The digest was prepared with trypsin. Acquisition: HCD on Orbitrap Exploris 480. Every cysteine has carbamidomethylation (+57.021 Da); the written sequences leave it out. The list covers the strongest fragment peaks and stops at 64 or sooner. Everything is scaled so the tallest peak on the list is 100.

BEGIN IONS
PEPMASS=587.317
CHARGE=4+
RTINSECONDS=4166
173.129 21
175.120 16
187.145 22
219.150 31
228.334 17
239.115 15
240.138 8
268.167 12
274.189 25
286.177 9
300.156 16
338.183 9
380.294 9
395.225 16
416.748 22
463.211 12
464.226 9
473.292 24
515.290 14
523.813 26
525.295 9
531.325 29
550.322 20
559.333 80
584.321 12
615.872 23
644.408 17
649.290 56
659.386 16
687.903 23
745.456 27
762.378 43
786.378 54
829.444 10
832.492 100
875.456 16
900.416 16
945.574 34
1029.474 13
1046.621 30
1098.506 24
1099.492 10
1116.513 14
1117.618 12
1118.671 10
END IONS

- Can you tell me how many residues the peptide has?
  Length: 21 residues.

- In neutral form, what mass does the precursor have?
  Multiplying (m/z − 1.00728) by 4 gives a neutral mass of 2345.239 Da.

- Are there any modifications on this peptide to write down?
  No modifications to list.

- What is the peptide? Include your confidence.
  FVTHVSDWGSLATISTIKEVR
Confidence: 99%

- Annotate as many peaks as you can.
  832.492 y7 | 559.333 y10 2+ | 786.378 b7 | 945.574 y8 | 219.150 a2 | 1046.621 y9 | 531.325 y4 | 745.456 y6 | 523.813 y9 2+ | 274.189 y2 | 473.292 y8 2+ | 1098.506 b10-H2O | 615.872 y11 2+ | 687.903 y13 2+ | 416.748 y7 2+ | 550.322 y10-H2O 2+ | 644.408 y5 | 175.120 y1 | 659.386 y12 2+ | 239.115 internal-TH | 1116.513 b10 | 1029.474 b9 | 584.321 b5 | 268.167 internal-LAT-H2O | 829.444 y15-H2O 2+ | 338.183 internal-VTH | 286.177 internal-LAT

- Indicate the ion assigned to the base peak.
  Identity of m/z 832.492: y7 - the last 7 residues (STIKEVR), charge 1+.

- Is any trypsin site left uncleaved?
  The enzyme failed to cut after K18, giving a count of 1.